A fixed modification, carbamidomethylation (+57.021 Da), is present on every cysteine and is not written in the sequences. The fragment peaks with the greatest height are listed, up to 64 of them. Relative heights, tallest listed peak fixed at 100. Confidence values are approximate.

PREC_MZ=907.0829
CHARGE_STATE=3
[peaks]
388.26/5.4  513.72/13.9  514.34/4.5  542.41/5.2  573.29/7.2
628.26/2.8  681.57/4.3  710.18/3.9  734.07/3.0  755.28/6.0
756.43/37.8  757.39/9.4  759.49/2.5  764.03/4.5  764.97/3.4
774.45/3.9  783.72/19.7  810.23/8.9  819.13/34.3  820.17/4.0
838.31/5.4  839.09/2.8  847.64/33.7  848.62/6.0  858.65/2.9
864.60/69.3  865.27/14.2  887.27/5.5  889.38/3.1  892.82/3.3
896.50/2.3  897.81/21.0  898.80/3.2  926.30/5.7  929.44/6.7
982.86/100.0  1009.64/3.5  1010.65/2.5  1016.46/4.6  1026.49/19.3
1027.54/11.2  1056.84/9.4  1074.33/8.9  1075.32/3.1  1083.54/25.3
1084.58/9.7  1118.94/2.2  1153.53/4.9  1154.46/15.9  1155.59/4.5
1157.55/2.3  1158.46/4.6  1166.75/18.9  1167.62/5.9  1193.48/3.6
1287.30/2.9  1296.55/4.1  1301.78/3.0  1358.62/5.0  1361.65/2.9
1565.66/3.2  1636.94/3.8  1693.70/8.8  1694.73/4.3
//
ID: GAP[Oxidation]GDRGEP[Oxidation]GPP[Oxidation]GPAGFAGPP[Oxidation]GADGQP[Oxidation]GAK
Est. probability: 0.60
Not ruled out: GAP[Oxidation]GDRGEP[Oxidation]GP[Oxidation]PGPAGFAGPP[Oxidation]GADGQP[Oxidation]GAK (prob. 0.20); GAP[Oxidation]GDRGEP[Oxidation]GPP[Oxidation]GPAGFAGP[Oxidation]PGADGQP[Oxidation]GAK (prob. 0.10)
The fragments leave the site open.
Species: Homo sapiens
Fragment annotation for the leading candidate:
mz,ion
388.26,y4
573.29,y6 +GQ
759.49,y8 +AD
929.44,y10 +P[Oxidation]G
1026.49,y11 +P
513.72,y11^2+
1083.54,y12 +G
1154.46,y13 +A
1358.62,y15 +GF
897.81,y20^2+
982.86,y22^2+ +P[Oxidation]G
1153.53,y25^2+ +RGE
864.60,y28^3+ +P[Oxidation]GD
756.43,b8
926.30,b10 +P[Oxidation]G
1193.48,b13 +PP[Oxidation]G
1361.65,b15 +PA
1565.66,b17 +GF
819.13,b18^2+ +A
1693.70,b19 +G
847.64,b19^2+
1016.46,b23^2+
1074.33,b24^2+ +D
1166.75,b26^2+ +GQ
774.45,b17-H2O^2+
1157.55,b26-H2O^2+
783.72,b17^2+ or y18-H2O^2+
810.23,b18-H2O^2+ or b18-NH3^2+
757.39,b8 iso1
1027.54,y11 iso1
1084.58,y12 iso1
1155.59,y13 iso1
1694.73,b19 iso1

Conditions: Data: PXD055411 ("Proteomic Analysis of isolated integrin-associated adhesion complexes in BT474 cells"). In terms of species, the sample is from Homo sapiens. Integrin-associated adhesion complexes were isolated from HER2-positive BT474 breast cancer cells plated on different extracellular matrix substrates (fibronectin, collagen, latency-associated peptide) and analysed by proteomics. The study relates to adhesion and receptor trafficking in the context of trastuzumab response, with repeated independent experiments each run as several fractions. Conditions of this sample: strain: BT474; material: isolated integrin-associated adhesion complexes. Measurements were performed with LTQ FT as the instrument. Expect fragment mass errors of up to 0.5 m/z.